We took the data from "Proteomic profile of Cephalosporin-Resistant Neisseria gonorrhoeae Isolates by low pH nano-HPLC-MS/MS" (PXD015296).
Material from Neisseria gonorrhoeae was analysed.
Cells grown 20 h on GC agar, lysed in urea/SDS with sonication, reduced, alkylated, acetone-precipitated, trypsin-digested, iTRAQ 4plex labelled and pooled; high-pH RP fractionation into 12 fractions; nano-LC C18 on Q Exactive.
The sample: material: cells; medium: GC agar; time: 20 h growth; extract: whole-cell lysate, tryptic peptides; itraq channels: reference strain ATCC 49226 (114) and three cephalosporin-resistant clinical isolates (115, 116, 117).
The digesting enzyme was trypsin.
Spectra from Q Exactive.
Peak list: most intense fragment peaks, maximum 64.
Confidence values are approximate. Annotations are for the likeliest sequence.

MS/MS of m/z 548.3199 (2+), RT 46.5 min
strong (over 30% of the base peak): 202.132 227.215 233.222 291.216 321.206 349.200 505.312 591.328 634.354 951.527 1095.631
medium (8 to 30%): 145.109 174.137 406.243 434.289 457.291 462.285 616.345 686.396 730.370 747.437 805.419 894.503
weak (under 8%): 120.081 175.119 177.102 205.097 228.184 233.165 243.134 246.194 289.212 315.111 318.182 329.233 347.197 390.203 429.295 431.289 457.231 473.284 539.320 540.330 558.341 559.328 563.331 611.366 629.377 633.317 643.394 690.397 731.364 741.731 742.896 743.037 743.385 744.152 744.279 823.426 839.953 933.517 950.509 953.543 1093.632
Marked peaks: y1 +K(itraq4) at 291.216, y2 +D at 406.243, y3 +V at 505.312, y4 +E at 634.354, y5 +I at 747.437, y6 +F at 894.503, b1 +(itraq4)-G at 202.132, b2 +F at 349.200, b3 +I at 462.285, b4 +E at 591.328, b5 +V at 690.397, b6 +D at 805.419, y4-H2O at 616.345, a1 at 174.137, a2 at 321.206, a3 at 434.289, a4 at 563.331, prec-H2O++ at 539.320, prec at 1095.631, internal-IE at 243.134, internal-FIE at 390.203, internal-IEVD at 457.231, Imm-F at 120.081, tag ion at 145.109
Candidate sequences:
* (itraq4)-GFIEVDK(itraq4) [confident, 99%]
Mods: an iTRAQ 4-plex tag on the N-terminus and an iTRAQ 4-plex tag on K7
Chemical formula: C45[13C]6H82N10[15N]2O14
Theoretical neutral mass: 1094.6215 Da
Bond coverage: 6 of 6
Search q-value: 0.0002
Neutral mass: 1094.625 Da